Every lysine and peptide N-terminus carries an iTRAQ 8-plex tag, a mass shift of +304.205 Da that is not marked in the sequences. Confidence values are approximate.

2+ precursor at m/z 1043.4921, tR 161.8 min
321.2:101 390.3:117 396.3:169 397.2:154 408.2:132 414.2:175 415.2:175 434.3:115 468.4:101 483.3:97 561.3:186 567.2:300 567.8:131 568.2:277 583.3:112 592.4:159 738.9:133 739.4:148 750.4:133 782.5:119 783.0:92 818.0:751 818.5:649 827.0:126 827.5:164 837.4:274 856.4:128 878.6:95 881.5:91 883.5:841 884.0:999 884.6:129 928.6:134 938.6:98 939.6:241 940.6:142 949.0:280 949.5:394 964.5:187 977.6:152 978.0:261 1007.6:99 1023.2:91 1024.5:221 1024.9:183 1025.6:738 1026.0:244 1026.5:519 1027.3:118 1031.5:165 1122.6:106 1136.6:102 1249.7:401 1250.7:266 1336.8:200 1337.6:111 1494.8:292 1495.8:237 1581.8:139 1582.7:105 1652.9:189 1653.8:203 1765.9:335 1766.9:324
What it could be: {"YFDSFGDLSSASAIMGN": "high, 90%"}
Modified residues: only the fixed ones
Theoretical neutral mass: 2084.9668 Da
Error: +1.4 ppm
Explained intensity: 28%
Bonds covered: 9 of 16
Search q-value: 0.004
Order not shown by the fragments: F2-F5, G6-D7, S10-A11, M15-N17
Peak labels:
m/z 1249.7: b8
m/z 1765.9: b14
m/z 1766.9: b14 isotope
m/z 1494.8: b11
m/z 837.4: y9
m/z 1250.7: b8 isotope
m/z 1495.8: b11 isotope
m/z 1653.8: b13 isotope
m/z 1336.8: b9
m/z 1652.9: b13
m/z 964.5: b5
m/z 592.4: y6
m/z 1581.8: b12
m/z 750.4: y8
m/z 434.3: y4
m/z 1337.6: b9 isotope
m/z 1122.6: y12
m/z 1582.7: b12 isotope
m/z 1136.6: b7
m/z 468.4: b1
m/z 321.2: y3

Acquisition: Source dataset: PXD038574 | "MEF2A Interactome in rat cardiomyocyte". The sample under study is from Rattus norvegicus. Conditions of this sample: strain: Sprague Dawley; material: primary neonatal cardiomyocytes; treatment: anti-Flag immunoprecipitation; medium: DMEM/F12 with 10% fetal bovine serum; mixed conditions: 3 Flag-MEF2A transfected and 3 non-transfected control IPs. Cleavage enzyme: trypsin. Acquired on Orbitrap Fusion with CID. Low-resolution MS/MS; allow 0.5 m/z on fragment masses.